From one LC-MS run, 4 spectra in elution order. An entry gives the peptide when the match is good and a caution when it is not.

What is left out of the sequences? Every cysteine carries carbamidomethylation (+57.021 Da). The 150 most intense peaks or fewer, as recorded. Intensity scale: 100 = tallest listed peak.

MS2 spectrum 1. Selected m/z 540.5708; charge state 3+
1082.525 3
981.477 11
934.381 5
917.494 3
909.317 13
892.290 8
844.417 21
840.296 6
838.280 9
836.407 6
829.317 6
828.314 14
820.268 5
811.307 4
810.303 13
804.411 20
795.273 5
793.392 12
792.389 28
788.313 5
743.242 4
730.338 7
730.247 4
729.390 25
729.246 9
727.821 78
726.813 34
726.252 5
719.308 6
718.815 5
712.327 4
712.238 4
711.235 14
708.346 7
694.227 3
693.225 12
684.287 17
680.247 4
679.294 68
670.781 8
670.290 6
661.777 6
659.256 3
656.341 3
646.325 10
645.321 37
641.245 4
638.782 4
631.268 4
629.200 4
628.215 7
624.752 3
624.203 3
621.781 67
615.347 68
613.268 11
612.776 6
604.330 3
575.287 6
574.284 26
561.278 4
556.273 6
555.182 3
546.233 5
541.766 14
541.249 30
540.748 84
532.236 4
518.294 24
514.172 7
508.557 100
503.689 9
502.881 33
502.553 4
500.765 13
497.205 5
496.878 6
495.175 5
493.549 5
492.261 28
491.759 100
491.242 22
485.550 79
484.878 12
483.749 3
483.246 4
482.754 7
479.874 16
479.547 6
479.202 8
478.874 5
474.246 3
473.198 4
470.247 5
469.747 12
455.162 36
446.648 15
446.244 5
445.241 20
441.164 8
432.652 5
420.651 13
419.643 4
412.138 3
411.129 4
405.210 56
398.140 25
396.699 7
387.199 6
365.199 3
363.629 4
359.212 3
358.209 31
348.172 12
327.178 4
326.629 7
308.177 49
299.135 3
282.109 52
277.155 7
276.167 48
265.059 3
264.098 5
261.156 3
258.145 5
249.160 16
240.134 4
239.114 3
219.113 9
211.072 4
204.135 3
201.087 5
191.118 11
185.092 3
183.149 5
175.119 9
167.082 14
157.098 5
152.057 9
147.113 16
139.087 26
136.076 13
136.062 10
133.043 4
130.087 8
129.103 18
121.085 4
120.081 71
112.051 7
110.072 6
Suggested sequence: KDSGS[Phospho]SSVFAESPGGK
Assignment confidence: low
Other candidates: KDS[Phospho]GSSSVFAESPGGK - very low; KDSGSS[Phospho]SVFAESPGGK - very low
Positional isomers that this scan does not fully resolve.
Species: Homo sapiens
Ion assignments under the best match: imm F = 120.081; y7 = 645.321; y4 = 358.209; y8 = 792.389; y6 = 574.284; y5 = 445.241; y1-H2O = 129.103; y1 = 147.113; b7-H2O = 711.235; b8 = 828.314; b8-H2O = 810.303; y8 isotope = 793.392; y7 isotope = 646.325; b7 = 729.246; y1-NH3 = 130.087; y8++ = 396.699; b8-H3PO4 = 730.338; y6 isotope = 575.287; y6-H2O = 556.273; b8 isotope = 829.317; y5 isotope = 446.244; b8-H2O isotope = 811.307; b7-H2O isotope = 712.238; b7-H3PO4 = 631.268; imm F isotope = 121.085; b7 isotope = 730.247; y4 isotope = 359.212; y2 = 204.135; y3 = 261.156; b5 = 555.182; b6-H2O = 624.203

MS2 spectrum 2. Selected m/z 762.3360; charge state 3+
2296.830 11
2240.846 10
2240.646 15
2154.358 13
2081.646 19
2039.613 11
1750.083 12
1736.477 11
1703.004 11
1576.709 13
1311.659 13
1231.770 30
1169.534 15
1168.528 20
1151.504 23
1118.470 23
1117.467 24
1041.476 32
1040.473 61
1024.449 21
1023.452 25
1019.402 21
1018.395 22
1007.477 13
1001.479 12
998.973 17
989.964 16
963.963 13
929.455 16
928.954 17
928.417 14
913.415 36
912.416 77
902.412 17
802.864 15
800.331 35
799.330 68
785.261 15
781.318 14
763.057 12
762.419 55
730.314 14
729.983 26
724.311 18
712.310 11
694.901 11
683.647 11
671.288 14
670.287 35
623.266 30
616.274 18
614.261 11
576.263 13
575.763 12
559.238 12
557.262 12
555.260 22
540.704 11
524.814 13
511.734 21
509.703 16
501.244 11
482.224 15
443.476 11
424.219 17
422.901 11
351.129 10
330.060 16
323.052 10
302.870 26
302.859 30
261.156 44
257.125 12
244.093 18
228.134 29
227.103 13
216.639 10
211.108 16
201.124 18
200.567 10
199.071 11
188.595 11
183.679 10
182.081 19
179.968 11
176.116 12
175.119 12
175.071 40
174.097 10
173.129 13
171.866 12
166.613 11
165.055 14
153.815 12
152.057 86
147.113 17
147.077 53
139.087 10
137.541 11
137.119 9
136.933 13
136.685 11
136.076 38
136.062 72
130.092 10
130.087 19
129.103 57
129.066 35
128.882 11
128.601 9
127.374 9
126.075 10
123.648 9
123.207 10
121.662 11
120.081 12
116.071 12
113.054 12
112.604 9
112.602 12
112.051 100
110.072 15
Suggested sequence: SSSS[Phospho]PQHLNVQQLEDMYNK
Assignment confidence: medium
Other candidates: SSS[Phospho]SPQHLNVQQLEDMYNK - very low
Positional isomers that this scan does not fully resolve.
Species: Homo sapiens
Ion assignments under the best match: y7 = 912.416; y6 = 799.330; y8 = 1040.473; y1-H2O = 129.103; a2 = 147.077; y2 = 261.156; b2 = 175.071; imm Y = 136.076; y7 isotope = 913.415; y6 isotope = 800.331; y5 = 670.287; y8 isotope = 1041.476; b11++ = 623.266; y8-NH3 = 1023.452; b10 = 1117.467; y9-NH3 = 1151.504; b10 isotope = 1118.470; b9 = 1018.395; y4 = 555.260; y8-NH3 isotope = 1024.449; y8-H2O++ = 511.734; b9 isotope = 1019.402; y9 = 1168.528; y1-NH3 = 130.087; b3-H2O = 244.093; y3 = 424.219; y15++ = 928.954; y1 = 147.113; b9++ = 509.703; y15++ isotope = 929.455; imm H = 110.072; y9 isotope = 1169.534; y6-H2O = 781.318; y5 isotope = 671.288; y9-H2O++ isotope = 576.263; y9-H2O++ = 575.763; b10++ = 559.238; b11-H2O++ = 614.261

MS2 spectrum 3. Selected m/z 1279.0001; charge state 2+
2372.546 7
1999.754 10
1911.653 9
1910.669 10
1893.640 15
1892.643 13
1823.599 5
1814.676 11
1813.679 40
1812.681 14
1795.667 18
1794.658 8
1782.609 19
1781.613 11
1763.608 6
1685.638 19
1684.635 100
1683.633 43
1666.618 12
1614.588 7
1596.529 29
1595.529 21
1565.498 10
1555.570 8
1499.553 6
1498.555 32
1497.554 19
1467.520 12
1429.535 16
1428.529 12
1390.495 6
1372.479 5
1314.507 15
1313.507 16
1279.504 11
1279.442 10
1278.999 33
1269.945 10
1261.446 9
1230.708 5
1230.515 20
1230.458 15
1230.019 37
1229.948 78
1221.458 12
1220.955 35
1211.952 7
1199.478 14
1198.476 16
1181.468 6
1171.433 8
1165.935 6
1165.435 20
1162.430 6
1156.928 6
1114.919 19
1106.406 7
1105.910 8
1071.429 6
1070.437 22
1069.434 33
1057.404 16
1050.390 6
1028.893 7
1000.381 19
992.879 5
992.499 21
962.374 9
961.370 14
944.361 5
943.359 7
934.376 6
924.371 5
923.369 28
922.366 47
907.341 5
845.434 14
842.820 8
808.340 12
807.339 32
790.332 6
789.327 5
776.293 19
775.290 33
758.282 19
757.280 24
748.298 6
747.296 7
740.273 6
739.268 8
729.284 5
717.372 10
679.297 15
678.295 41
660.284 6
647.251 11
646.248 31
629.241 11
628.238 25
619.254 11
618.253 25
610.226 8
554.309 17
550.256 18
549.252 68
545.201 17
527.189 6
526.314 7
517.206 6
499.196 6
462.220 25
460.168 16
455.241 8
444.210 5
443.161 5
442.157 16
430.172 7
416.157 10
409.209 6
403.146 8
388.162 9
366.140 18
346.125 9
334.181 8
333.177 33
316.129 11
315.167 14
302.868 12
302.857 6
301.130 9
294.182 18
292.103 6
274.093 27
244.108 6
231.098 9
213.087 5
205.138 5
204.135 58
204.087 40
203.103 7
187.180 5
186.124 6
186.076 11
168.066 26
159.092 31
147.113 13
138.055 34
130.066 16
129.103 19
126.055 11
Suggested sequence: FGIHVYQFPECDS[Phospho]DEDEDFK
Assignment confidence: fairly high
Backbone bonds with an ion: 8 of 19
Species: Homo sapiens
Residues whose order the peaks leave open: F1-H4, P9-E17
Ion assignments: p-H3PO4++ = 1230.019; p++ = 1278.999; b8 = 992.499; p-H3PO4++ isotope = 1230.515; y1-H2O = 129.103; y2 = 294.182; b5 = 554.309; b7 = 845.434; y1 = 147.113; y12-H3PO4 = 1467.520; p++ isotope = 1279.504; y12 = 1565.498; b6 = 717.372; b4 = 455.241; a5 = 526.314; y13-H3PO4 = 1614.588; y3 = 409.209; y14-NH3 = 1823.599

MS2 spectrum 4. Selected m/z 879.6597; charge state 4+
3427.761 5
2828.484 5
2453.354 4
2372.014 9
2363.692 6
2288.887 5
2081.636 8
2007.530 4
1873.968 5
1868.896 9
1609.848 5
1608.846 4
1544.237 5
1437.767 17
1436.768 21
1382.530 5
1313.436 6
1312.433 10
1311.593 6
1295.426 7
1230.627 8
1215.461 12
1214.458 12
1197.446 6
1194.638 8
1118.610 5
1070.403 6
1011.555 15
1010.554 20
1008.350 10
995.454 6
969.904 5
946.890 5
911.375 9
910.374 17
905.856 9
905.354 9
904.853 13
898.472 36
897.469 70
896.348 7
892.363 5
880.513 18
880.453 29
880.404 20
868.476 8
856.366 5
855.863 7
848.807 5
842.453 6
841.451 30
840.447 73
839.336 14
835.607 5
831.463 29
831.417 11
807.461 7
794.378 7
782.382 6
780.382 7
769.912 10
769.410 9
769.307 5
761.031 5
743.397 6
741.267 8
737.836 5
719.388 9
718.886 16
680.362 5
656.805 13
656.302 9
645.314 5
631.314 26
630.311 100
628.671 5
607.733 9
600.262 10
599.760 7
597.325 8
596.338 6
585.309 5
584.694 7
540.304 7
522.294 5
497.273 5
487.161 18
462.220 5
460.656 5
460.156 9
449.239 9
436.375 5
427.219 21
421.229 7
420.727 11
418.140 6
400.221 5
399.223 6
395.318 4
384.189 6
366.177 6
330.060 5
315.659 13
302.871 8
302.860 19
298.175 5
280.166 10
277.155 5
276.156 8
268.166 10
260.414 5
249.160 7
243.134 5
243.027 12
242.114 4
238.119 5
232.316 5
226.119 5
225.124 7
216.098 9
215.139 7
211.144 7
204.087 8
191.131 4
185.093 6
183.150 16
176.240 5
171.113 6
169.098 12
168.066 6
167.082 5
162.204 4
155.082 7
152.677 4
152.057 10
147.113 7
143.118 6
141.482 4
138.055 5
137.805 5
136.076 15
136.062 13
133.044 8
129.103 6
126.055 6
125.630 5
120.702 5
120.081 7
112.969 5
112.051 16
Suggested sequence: CGEAS[Phospho]PPSAACGSPASQLVATPSLELGPIPAGEEK
Assignment confidence: medium
Other candidates: CGEASPPS[Phospho]AACGSPASQLVATPSLELGPIPAGEEK - very low
Positional isomers that this scan does not fully resolve.
Species: Homo sapiens
Ion assignments under the best match: y6 = 630.311; y8 = 840.447; y9 = 897.469; y9 isotope = 898.472; y8 isotope = 841.451; y6 isotope = 631.314; y14 = 1436.768; int(PSLE) = 427.219; y10 = 1010.554; b5-H3PO4 = 487.161; y14 isotope = 1437.767; b10-H3PO4 = 910.374; y14++ = 718.886; int(PI-CO) = 183.150; y10 isotope = 1011.555; b9-H3PO4 = 839.336; y6++ = 315.659; int(PA) = 169.098; b13-H3PO4 isotope = 1215.461; b13-H3PO4 = 1214.458; y8++ = 420.727; int(PSL-H2O) = 280.166; b13 = 1312.433; y15++ isotope = 769.912; b10 = 1008.350; int(LGP) = 268.166; b10-H3PO4 isotope = 911.375; int(SQ) = 216.098; y15++ = 769.410; y14++ isotope = 719.388; y9++ = 449.239; int(PSLELG) = 597.325; a1 = 133.044; y2 = 276.156; int(LE-H2O) = 225.124; y1 = 147.113; int(PI) = 211.144; int(PSLEL) = 540.304; int(LE-CO) = 215.139; int(GP) = 155.082; y8++ isotope = 421.229; int(PS) = 185.093; y1-H2O = 129.103; b11-H3PO4 = 1070.403; int(VA-CO) = 143.118; y8 2nd isotope = 842.453; int(PASQLV) = 596.338; int(PASQ) = 384.189; int(TPSL) = 399.223; b4 = 418.140; b13 isotope = 1313.436; y7 = 743.397; int(VA) = 171.113; int(LE) = 243.134; int(PS-H2O) = 167.082; y4 = 462.220; int(ASQL) = 400.221; int(PAG) = 226.119; int(PASQL) = 497.273; y16 isotope = 1609.848; int(PSL) = 298.175; y16 = 1608.846; int(GSP) = 242.114

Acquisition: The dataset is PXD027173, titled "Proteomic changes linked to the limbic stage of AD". The sample material stems from Homo sapiens. Postmortem brain regions affected in the limbic stage of Alzheimer's disease (Braak III-IV) were compared with control brains by global proteomics, acetylation stoichiometry and phosphoproteomics. The regions are total hippocampus, CA1, entorhinal cortex and perirhinal cortex. Only 7 runs are deposited here, all from Alzheimer's disease tissue, mostly phosphoproteome runs. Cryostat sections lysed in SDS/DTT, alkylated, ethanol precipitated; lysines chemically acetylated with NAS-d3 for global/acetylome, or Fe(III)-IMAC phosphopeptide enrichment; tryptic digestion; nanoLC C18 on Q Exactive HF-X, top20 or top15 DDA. Experimental condition: material: brain tissue, entorhinal cortex; clinical group: Alzheimer's disease (Braak stage III-IV); extract: Fe(III)-IMAC phosphopeptide enrichment. Protease for the digest: trypsin. Spectra were acquired by HCD fragmentation.